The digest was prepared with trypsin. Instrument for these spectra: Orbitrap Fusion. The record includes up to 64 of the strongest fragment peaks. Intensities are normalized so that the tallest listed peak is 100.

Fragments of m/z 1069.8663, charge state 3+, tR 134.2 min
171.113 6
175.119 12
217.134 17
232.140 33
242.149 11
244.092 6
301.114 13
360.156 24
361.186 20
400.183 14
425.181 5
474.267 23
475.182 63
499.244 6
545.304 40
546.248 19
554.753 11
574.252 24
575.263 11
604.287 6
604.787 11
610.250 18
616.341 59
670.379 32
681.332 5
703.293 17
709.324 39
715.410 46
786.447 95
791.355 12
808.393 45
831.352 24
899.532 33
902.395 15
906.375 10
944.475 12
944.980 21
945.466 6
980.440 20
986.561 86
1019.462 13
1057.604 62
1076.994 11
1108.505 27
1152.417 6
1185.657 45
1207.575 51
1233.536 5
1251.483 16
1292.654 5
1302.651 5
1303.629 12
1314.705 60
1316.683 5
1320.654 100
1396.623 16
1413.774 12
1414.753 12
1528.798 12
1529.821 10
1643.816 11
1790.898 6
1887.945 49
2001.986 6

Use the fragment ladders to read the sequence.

Charge 3+ and m/z 1069.8663 put the neutral mass of the precursor at 3206.577 Da.

Stepping through the y ions from the C-terminus, beginning from water plus a proton (19.018):
y1 175.119: +156.101 = R
y2 232.140: +57.021 = G
y3 361.186: +129.046 = E
y4 474.267: +113.081 = L/I
y5 545.304: +71.037 = A
y6 616.341: +71.037 = A
y7 715.410: +99.069 = V
y8 786.447: +71.037 = A
y9 899.532: +113.085 = L/I
y10 986.561: +87.029 = S
y11 1057.604: +71.043 = A
y12 1185.657: +128.053 = Q
y13 1314.705: +129.048 = E
y14 1413.774: +99.069 = V
y15 1528.798: +115.024 = D
y16 1643.816: +115.018 = D
y17 1790.898: +147.082 = F
y18 1887.945: +97.047 = P
From the last y ion up to MH+: 1319.64 = a gap, not read here

The b series goes from the N-terminus, and its starting value is a proton (1.007):
b? 425.181: +424.174 = a gap, not read here
b? 610.250: +185.069 = a gap that fits A + N, or G + Q (order open)
b? 709.324: +99.074 = V
b? 808.393: +99.069 = V
b? 980.440: +172.047 = a gap that fits D + G (order open)
b? 1108.505: +128.065 = Q
b? 1207.575: +99.070 = V
b? 1320.654: +113.079 = L/I

Result: [gap 424.174][gap 185.069]VV[gap 172.047]QVLPFDDVEQASLAVAALEGR, incomplete where a mass is shown. Leu and Ile weigh the same, so both are written L.

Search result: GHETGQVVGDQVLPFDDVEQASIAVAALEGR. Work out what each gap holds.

Gap 424.174 -> GHET (424.171)
Gap 185.069 -> GQ (185.080)
Gap 172.047 -> GD (172.048)
Peptide mass: 3206.584 Da (calculated).

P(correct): 99%
Ions assigned: 1320.654 b13, 786.447 y8, 986.561 y10, 475.182 int(PFDD), 1057.604 y11, 1314.705 y13, 616.341 y6, 1207.575 b12, 1887.945 y18, 715.410 y7, 808.393 b8, 1185.657 y12, 545.304 y5, 709.324 b7, 232.140 y2, 899.532 y9, 1108.505 b11, 574.252 int(PFDDV), 360.156 int(PFD), 474.267 y4, 944.980 y18(2+) 13C, 980.440 b10, 361.186 y3, 546.248 b11-17(2+), 610.250 b6, 703.293 int(PFDDVE), 400.183 int(VGDQ), 301.114 int(GDQ), 175.119 y1, 944.475 y18(2+), 1413.774 y14, 1303.629 b13-17, 1528.798 y15, 554.753 b11(2+), 242.149 int(AVA), 1643.816 y16, 244.092 int(DQ), 604.287 b12(2+), 1790.898 y17, 171.113 int(AV), 681.332 a7, 425.181 b4, 1302.651 b13-18, 1292.654 a13